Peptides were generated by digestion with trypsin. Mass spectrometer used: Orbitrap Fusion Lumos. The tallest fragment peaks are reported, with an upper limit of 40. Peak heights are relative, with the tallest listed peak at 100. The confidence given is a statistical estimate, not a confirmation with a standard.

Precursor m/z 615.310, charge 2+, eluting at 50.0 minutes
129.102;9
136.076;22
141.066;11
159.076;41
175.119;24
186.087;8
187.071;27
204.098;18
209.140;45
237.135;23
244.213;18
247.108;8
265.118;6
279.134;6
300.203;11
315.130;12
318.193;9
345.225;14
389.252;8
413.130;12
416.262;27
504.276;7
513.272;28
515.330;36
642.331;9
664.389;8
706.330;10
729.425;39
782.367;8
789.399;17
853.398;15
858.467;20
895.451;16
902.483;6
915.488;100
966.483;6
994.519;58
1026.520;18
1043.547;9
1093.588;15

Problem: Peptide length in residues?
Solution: 12 residues.

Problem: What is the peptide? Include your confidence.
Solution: {"N[+0.9840]AQGEDVVAGIR": "secure"}

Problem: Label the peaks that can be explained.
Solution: 159.076 is a2; 175.119 is y1; 186.087 is internal QG; 187.071 is b2; 315.130 is b3; 345.225 is y3; 416.262 is y4; 513.272 is y10-H2O++; 515.330 is y5; 729.425 is y7; 858.467 is y8; 915.488 is y9; 1026.520 is y10-NH3; 1043.547 is y10

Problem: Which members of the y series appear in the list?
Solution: y1, y3, y4, y5, y7, y8, y9 and y10.

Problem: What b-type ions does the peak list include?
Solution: b2 and b3.

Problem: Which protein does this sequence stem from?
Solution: Pyruvate, phosphate dikinase (PPDK, P37213), residues 275 to 286.